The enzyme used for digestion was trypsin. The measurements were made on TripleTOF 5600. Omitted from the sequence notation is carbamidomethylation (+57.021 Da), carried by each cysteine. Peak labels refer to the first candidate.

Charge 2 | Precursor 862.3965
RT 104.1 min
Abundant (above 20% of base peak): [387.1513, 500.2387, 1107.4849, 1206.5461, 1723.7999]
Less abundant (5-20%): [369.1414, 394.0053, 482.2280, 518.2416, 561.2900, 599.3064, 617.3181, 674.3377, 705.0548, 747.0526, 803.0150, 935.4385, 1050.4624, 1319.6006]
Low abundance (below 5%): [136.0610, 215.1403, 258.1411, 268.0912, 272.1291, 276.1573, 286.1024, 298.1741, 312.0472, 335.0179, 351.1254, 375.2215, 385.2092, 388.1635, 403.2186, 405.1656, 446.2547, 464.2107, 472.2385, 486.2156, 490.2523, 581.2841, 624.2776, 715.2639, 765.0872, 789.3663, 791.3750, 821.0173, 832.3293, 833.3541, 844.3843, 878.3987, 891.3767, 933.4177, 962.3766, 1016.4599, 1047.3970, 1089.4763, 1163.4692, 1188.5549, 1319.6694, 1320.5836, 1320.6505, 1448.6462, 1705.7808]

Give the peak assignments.
y2: 276.1573
y3: 375.2215
y4: 446.2547
y5: 561.2900
y7: 791.3750
y8: 878.3987
y9: 935.4385
y10: 1050.4624
y11: 1107.4849
y12: 1206.5461
b4: 405.1656
b5: 518.2416
b6: 617.3181
b7: 674.3377
b8: 789.3663
b10: 933.4177
b15: 1448.6462
y2-H2O: 258.1411
y11-H2O: 1089.4763
y12-H2O: 1188.5549
b3-H2O: 286.1024
b4-H2O: 387.1513
b5-H2O: 500.2387
b6-H2O: 599.3064
b11-H2O: 1016.4599
a5: 490.2523
p: 1723.7999
internal TI: 215.1403
internal IVGD: 385.2092
internal STTI: 403.2186

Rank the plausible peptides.
DSTTIVGDGSTQ[+0.9840]DAVEK (prob. 98%)

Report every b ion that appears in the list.
b4, b5, b6, b7, b8, b10 and b15.

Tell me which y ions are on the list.
y2, y3, y4, y5, y7, y8, y9, y10, y11 and y12.